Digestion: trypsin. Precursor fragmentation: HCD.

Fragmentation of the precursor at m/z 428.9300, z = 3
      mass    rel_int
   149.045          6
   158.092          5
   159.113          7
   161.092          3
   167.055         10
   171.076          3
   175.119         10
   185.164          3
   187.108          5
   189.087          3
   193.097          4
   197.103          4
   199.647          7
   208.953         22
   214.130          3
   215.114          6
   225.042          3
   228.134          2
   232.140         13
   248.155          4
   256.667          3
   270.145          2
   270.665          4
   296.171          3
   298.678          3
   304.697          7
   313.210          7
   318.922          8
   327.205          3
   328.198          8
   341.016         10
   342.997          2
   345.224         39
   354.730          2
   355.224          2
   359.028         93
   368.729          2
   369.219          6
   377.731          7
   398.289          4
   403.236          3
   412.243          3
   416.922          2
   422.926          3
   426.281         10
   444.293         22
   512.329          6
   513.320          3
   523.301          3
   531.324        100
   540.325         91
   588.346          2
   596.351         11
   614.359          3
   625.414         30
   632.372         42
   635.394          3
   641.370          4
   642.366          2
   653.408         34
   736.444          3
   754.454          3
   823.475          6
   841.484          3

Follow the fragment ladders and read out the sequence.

Precursor neutral mass is 1283.768 Da (m/z 428.9300, charge state 3+).

y series, C-terminal end first, starting from the mass of water plus a proton (19.018):
y1 175.119: +156.101 = R
y2 232.140: +57.021 = G
y3 345.224: +113.084 = L/I
y4 444.293: +99.069 = V
y5 531.324: +87.031 = S
y6 632.372: +101.048 = T
The gap from the last y ion to the whole peptide (MH+) is 652.40, which corresponds to an unresolved gap

Starting from a proton (1.007), the b series reads from the N-terminus:
b2 214.130: +213.123 = a gap (could be G + R, or N + V, in either order)
b4 426.281: +212.151 = a gap (could be L/I + V, in either order)
b5 540.325: +114.044 = N
b6 653.408: +113.083 = L/I
b7 754.454: +101.046 = T
b8 841.484: +87.030 = S

Together the steps give [213.123 Da][212.151 Da]NLTSVLGR, with each open stretch written as its mass. Each L may be isoleucine.

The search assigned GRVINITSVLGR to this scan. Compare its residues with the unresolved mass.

213.123 Da is GR, whose residues add up to 213.123.
212.151 Da is VI, whose residues add up to 212.152.
Peptide mass: 1283.767 Da (calculated).

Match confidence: secure
Fragment annotation: y(1)-NH3 = 158.092; int. SV-CO = 159.113; int. TS-CO = 161.092; int. TS-H2O = 171.076; y(1) = 175.119; int. SV = 187.108; int. TS = 189.087; b(2)-NH3 = 197.103; b(2) = 214.130; y(2)-NH3 = 215.114; int. IN = 228.134; y(2) = 232.140; b(5)++ = 270.665; b(3)-NH3 = 296.171; b(6)++ = 327.205; y(3)-NH3 = 328.198; y(3) = 345.224; b(7)-H2O++ = 368.729; b(7)-NH3++ = 369.219; b(7)++ = 377.731; a(4) = 398.289; b(8)-H2O++ = 412.243; precursor-H2O+++ = 422.926; b(4) = 426.281; y(4) = 444.293; a(5) = 512.329; b(5)-NH3 = 523.301; y(5) = 531.324; b(5) = 540.325; y(6)-H2O = 614.359; a(6) = 625.414; y(6) = 632.372; b(6)-H2O = 635.394; b(6) = 653.408; b(7)-H2O = 736.444; b(7) = 754.454; b(8)-H2O = 823.475; b(8) = 841.484